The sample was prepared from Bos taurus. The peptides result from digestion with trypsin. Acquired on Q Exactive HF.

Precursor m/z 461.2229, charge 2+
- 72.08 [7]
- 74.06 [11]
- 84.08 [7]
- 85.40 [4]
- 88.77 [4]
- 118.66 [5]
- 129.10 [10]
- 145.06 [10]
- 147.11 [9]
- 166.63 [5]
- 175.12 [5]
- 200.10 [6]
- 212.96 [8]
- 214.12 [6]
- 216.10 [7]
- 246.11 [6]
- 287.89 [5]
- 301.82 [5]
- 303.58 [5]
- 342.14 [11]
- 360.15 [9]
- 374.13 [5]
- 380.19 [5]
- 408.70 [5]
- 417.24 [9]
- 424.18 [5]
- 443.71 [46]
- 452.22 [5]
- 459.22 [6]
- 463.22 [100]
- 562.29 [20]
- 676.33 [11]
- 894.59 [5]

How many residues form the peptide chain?
Residue count: 10.

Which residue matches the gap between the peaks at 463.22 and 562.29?
A difference of 99.07 is observed; it matches valine (V), residue mass 99.07.

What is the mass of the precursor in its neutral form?
920.431 Da. Working: subtract the proton mass 1.00728 from the m/z, then multiply by 2.

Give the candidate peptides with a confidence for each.
SGTNVGSSGR, 0.99

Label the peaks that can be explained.
mz,ion
175.12,y1
463.22,y5
562.29,y6
676.33,y7
145.06,b2
246.11,b3
360.15,b4
459.22,b5
380.19,y8-H2O 2+
408.70,y9-H2O 2+
342.14,b4-H2O
452.22,precursor-H2O 2+
214.12,internal-NV
216.10,internal-TN
72.08,imm V
74.06,imm T

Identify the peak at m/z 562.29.
Peak at m/z 562.29, assigned y6: the last 6 residues (VGSSGR), charge 1+.

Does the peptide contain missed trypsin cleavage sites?
No missed cleavages.

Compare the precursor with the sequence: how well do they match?
A theoretical m/z of 461.2229 puts the error at +0.1 ppm.

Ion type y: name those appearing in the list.
y1, y5, y6 and y7.